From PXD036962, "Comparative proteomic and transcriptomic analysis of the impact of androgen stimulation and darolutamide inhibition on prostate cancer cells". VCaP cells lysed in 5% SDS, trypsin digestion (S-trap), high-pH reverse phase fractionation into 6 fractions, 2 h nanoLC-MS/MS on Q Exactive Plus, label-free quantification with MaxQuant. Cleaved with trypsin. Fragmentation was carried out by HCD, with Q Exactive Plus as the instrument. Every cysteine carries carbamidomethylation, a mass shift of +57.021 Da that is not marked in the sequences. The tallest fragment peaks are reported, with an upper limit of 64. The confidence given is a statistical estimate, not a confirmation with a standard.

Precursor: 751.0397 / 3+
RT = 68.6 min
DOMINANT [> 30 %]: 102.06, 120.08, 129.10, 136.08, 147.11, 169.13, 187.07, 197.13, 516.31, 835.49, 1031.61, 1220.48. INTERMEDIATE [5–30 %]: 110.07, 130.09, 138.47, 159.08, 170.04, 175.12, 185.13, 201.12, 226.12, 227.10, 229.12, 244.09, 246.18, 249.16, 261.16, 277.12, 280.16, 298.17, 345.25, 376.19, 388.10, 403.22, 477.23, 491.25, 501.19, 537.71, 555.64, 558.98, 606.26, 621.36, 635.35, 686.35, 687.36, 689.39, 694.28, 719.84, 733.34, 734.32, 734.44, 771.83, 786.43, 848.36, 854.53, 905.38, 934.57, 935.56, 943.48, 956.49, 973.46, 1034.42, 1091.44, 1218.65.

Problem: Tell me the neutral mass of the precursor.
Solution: The value is 2250.097 Da, the product of (m/z − 1.00728) and 3.

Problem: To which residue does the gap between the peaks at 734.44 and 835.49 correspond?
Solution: The gap amounts to 101.05; the matching residue is threonine (T) at residue mass 101.05.

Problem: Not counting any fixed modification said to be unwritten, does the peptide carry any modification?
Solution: Yes. To report: deamidation on N2.

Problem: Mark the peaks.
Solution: 147.11 is y1 | 246.18 is y2 | 345.25 is y3 | 621.36 is y5 | 734.44 is y6 | 835.49 is y7 | 934.57 is y8 | 1031.61 is y9 | 516.31 is y9++ | 187.07 is b2 | 244.09 is b3 | 606.26 is b6 | 734.32 is b7 | 848.36 is b8 | 905.38 is b9 | 1034.42 is b10 | 1091.44 is b11 | 1220.48 is b12 | 129.10 is y1-H2O | 130.09 is y1-NH3 | 170.04 is b2-NH3 | 537.71 is b11-NH3++ | 159.08 is a2 | 169.13 is PV-CO internal | 197.13 is PV internal | 201.12 is VT internal | 226.12 is PQ internal | 227.10 is EP internal | 229.12 is EV internal | 261.16 is LF internal | 277.12 is FE internal | 280.16 is PVT-H2O internal | 298.17 is PVT internal | 376.19 is FEV internal | 491.25 is TLFE internal | 102.06 is imm E | 110.07 is imm H | 120.08 is imm F

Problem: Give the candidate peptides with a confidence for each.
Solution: AN[Deamidated]GHPQQNGEGEPVTLFEVVK
Chance of being right: 90%

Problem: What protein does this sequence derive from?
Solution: Cohesin subunit SA-1 (STAG1, Q8WVM7), residues 72 to 92.

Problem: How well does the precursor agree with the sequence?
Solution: From the calculated m/z, 751.0378, an error of +2.5 ppm follows.